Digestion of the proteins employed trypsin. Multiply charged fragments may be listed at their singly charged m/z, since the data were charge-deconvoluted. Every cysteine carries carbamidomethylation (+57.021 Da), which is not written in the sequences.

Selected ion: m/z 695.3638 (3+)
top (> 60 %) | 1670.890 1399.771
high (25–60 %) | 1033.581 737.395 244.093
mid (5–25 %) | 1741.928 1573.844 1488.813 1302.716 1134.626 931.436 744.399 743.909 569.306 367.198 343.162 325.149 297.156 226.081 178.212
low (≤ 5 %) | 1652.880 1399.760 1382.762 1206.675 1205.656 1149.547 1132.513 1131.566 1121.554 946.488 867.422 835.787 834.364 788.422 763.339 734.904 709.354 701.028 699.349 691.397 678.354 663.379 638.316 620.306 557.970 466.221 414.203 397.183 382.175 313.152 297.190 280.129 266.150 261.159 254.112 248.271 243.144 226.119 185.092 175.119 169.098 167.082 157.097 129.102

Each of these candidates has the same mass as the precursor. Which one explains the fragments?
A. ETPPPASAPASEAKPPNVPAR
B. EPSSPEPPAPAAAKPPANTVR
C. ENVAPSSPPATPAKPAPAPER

It's C: ENVAPSSPPATPAKPAPAPER. Matches (b and y ions) = 1 for A, 1 for B and 15 for C.

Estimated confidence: 99%
Peak identities: 157.097 internal-PS-CO; 167.082 internal-PS-H2O; 169.098 internal-AP; 175.119 y1; 185.092 internal-PS; 226.081 b2-H2O; 244.093 b2; 266.150 internal-PPA; 297.190 internal-PAK; 325.149 b3-H2O; 343.162 b3; 367.198 internal-PPAT; 414.203 b4; 569.306 y5; 734.904 y15-H2O^2; 737.395 y7; 743.909 y15^2; 946.488 b20-H2O^2; 1033.581 y10; 1134.626 y11; 1205.656 y12; 1302.716 y13; 1399.771 y14; 1573.844 y16; 1652.880 y17-H2O; 1670.890 y17; 1741.928 y18